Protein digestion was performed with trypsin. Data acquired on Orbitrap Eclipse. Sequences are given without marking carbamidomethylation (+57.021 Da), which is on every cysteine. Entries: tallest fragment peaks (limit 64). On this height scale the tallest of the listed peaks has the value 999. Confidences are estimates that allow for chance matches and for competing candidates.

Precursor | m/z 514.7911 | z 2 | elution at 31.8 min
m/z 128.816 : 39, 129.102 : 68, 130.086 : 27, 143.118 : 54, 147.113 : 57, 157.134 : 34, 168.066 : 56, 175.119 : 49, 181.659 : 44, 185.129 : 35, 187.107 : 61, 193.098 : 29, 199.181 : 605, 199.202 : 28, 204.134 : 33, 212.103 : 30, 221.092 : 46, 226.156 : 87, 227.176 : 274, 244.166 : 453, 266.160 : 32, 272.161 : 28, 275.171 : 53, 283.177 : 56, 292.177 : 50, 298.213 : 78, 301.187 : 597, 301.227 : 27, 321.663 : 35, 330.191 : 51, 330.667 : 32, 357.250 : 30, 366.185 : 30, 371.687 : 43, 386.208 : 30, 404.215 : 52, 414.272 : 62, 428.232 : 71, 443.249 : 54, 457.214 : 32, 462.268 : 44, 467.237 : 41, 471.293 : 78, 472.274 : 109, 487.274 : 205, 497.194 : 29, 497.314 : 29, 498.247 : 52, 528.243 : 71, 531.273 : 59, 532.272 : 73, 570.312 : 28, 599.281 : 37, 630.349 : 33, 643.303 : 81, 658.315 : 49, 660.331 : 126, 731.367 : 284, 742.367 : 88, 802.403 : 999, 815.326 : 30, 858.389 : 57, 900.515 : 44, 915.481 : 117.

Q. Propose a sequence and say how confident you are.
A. LLAAQQEAGK, 99%

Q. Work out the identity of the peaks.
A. 147.113: y1; 204.134: y2; 275.171: y3; 404.215: y4; 532.272: y5; 660.331: y6; 330.667: y6^2; 731.367: y7; 366.185: y7^2; 802.403: y8; 915.481: y9; 227.176: b2; 298.213: b3; 497.314: b5; 129.102: y1-H2O; 130.086: y1-NH3; 187.107: y2-NH3; 386.208: y4-H2O; 643.303: y6-NH3; 321.663: y6-H2O^2; 199.181: a2; 157.134: int LA-CO; 185.129: int LA

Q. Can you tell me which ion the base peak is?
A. Assignment for m/z 802.403: y8, i.e. the last 8 residues (AAQQEAGK), charge 1+.

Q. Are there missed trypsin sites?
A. No missed cleavages.

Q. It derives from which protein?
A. Heat-inducible transcription repressor HrcA (hrcA, P9WMK3), residues 269 to 278.

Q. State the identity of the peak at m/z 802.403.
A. The signal at m/z 802.403 is annotated y8: the last 8 residues (AAQQEAGK), charge 1+.